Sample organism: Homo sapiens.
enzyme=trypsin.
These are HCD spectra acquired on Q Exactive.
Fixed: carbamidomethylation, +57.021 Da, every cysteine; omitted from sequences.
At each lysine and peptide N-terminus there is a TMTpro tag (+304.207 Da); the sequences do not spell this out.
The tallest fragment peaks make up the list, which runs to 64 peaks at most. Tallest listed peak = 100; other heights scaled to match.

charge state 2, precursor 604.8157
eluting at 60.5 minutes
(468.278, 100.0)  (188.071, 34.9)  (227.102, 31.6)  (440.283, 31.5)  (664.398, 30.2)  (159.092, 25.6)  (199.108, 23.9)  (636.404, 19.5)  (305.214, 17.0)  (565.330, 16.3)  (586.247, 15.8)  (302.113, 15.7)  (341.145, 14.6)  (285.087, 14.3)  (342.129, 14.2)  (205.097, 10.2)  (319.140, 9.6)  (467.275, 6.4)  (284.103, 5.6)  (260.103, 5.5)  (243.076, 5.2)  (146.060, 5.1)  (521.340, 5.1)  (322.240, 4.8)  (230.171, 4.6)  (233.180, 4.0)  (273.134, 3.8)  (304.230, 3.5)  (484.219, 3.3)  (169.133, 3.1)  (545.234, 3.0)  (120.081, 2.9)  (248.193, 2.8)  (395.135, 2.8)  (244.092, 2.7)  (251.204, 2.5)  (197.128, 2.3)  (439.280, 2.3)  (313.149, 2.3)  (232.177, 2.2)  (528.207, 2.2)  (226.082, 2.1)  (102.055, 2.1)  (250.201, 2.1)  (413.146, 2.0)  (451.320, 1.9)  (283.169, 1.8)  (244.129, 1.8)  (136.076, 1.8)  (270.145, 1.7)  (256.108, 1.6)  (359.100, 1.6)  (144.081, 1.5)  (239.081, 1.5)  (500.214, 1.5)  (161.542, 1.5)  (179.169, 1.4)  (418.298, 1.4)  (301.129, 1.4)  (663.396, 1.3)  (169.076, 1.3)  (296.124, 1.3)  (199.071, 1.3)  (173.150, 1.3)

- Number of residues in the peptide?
  The peptide is 7 residues long.

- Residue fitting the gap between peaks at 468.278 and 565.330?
  The distance between the peaks is 97.052, which fits the residue mass of proline (P), 97.053.

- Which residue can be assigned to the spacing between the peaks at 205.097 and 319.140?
  The peaks are 114.043 apart, matching asparagine (N) with residue mass 114.043.

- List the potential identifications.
  YPVPENW
P(correct): 95%

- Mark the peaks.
  b1 468.278 | int(PE) 227.102 | a1 440.283 | b3 664.398 | imm W 159.092 | int(PE-CO) 199.108 | a3 636.404 | whole tag 305.214 | b2 565.330 | y2-NH3 302.113 | int(PEN) 341.145 | y1 205.097 | y2 319.140 | int(PV-CO) 169.133 | y4 545.234 | int(EN) 244.092 | int(PV) 197.128 | y4-NH3 528.207 | int(EN-H2O) 226.082 | imm E 102.055 | imm Y 136.076 | y2-H2O 301.129

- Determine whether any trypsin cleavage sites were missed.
  None present.

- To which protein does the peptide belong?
  Flap endonuclease 1 (FEN1, P39748), residues 268 to 274.

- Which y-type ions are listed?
  y1, y2 and y4.